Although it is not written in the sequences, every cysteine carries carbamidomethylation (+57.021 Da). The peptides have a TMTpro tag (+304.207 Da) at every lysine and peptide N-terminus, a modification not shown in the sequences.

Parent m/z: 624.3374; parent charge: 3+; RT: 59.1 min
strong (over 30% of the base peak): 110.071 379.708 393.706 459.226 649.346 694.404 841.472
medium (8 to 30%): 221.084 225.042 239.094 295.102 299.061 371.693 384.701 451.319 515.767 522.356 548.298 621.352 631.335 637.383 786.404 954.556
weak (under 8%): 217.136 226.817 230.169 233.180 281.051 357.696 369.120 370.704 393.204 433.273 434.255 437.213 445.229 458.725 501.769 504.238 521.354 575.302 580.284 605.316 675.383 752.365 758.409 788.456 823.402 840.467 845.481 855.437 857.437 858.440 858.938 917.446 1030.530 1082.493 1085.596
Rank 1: ENTHMLFGDAK - almost certain
Formula: C70[13C]14H133N17[15N]4O24S
Calculated monoisotopic mass: 1869.9904 Da
Explained intensity: 66%
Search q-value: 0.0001
Residues whose order the peaks leave open: none
What each peak is:
451.319 y1 +K
522.356 y2 +A
637.383 y3 +D
694.404 y4 +G
841.472 y5 +F
954.556 y6 +L
1085.596 y7 +M
434.255 b1 +E
548.298 b2 +N
649.346 b3 +T
786.404 b4 +H
393.706 b4²⁺
917.446 b5 +M
459.226 b5²⁺
1030.530 b6 +L
515.767 b6²⁺
631.335 b3-H2O
384.701 b4-H2O²⁺
621.352 a3
758.409 a4
110.071 Imm-H

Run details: enzyme=trypsin. Recorded on Orbitrap Fusion Lumos.